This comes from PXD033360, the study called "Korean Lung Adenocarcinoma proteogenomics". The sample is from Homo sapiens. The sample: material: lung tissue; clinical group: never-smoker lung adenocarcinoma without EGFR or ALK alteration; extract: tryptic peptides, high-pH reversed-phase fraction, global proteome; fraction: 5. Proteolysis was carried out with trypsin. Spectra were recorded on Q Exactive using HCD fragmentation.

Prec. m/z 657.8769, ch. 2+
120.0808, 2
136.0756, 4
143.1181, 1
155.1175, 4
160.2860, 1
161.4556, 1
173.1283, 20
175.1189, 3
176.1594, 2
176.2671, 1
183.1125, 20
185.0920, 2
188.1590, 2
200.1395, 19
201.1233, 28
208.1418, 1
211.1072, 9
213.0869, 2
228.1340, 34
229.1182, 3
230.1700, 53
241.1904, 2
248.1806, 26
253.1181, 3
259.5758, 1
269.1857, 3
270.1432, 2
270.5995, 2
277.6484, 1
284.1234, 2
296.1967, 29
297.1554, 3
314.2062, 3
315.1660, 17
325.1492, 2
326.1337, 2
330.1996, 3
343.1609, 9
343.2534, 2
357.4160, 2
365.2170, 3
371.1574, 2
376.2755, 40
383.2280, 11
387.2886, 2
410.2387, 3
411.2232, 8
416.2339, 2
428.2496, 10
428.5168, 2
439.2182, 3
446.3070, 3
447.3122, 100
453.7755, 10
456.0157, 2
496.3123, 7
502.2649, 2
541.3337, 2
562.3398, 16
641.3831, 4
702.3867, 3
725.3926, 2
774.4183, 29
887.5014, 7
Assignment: LSLNIDPDAK[TMT6plex] 99%
Error: -0.1 ppm
Matched intensity: 77%
Bonds covered: 7 of 9
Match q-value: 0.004
From protein: Endoplasmin (HSP90B1, P14625)
Location: 745-754
Species: Homo sapiens
Explained peaks:
120.0808, 2 <?>
136.0756, 4 <?>
143.1181, 1 <?>
155.1175, 4 <?>
160.2860, 1 <?>
161.4556, 1 <?>
173.1283, 20 <a2>
175.1189, 3 <?>
176.1594, 2 <?>
176.2671, 1 <?>
183.1125, 20 <b2-18>
185.0920, 2 <int(DP-28)>
188.1590, 2 <?>
200.1395, 19 <int(LN-28)>
201.1233, 28 <b2>
208.1418, 1 <?>
211.1072, 9 <?>
213.0869, 2 <int(DP)>
228.1340, 34 <int(LN)>
229.1182, 3 <int(ID)>
230.1700, 53 <cleaved tag>
241.1904, 2 <?>
248.1806, 26 <?>
253.1181, 3 <?>
259.5758, 1 <?>
269.1857, 3 <?>
270.1432, 2 <?>
270.5995, 2 <?>
277.6484, 1 <?>
284.1234, 2 <int(PDA)>
296.1967, 29 <b3-18>
297.1554, 3 <int(SLN-18)>
314.2062, 3 <b3>
315.1660, 17 <int(SLN)>
325.1492, 2 <?>
326.1337, 2 <?>
330.1996, 3 <?>
343.1609, 9 <int(NID)>
343.2534, 2 <?>
357.4160, 2 <?>
365.2170, 3 <?>
371.1574, 2 <?>
376.2755, 40 <y1>
383.2280, 11 <?>
387.2886, 2 <?>
410.2387, 3 <b4-18>
411.2232, 8 <b4-17>
416.2339, 2 <?>
428.2496, 10 <b4>
428.5168, 2 <?>
439.2182, 3 <?>
446.3070, 3 <?>
447.3122, 100 <y2>
453.7755, 10 <?>
456.0157, 2 <?>
496.3123, 7 <?>
502.2649, 2 <?>
541.3337, 2 <b5>
562.3398, 16 <y3>
641.3831, 4 <y4-18>
702.3867, 3 <?>
725.3926, 2 <?>
774.4183, 29 <y5>
887.5014, 7 <y6>